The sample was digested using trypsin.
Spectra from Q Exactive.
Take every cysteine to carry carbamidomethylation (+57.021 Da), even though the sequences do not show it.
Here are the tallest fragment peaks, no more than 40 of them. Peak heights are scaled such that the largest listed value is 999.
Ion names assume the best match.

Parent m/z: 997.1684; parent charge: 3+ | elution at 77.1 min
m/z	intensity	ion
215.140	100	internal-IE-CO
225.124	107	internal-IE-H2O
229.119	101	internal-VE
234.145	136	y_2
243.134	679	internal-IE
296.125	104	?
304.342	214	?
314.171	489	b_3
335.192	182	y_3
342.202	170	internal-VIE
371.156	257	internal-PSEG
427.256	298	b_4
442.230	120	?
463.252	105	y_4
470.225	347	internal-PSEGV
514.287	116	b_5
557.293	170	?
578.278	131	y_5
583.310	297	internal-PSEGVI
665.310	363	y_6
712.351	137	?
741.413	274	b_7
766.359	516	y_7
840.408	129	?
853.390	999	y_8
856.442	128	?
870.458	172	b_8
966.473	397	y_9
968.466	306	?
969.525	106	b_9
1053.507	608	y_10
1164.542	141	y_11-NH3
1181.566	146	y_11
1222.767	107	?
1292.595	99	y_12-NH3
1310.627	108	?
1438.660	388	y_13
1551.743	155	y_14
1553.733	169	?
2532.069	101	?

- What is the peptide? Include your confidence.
  * AIELSQVEVPSEGVIEQQSLSTSDQTSK (secure)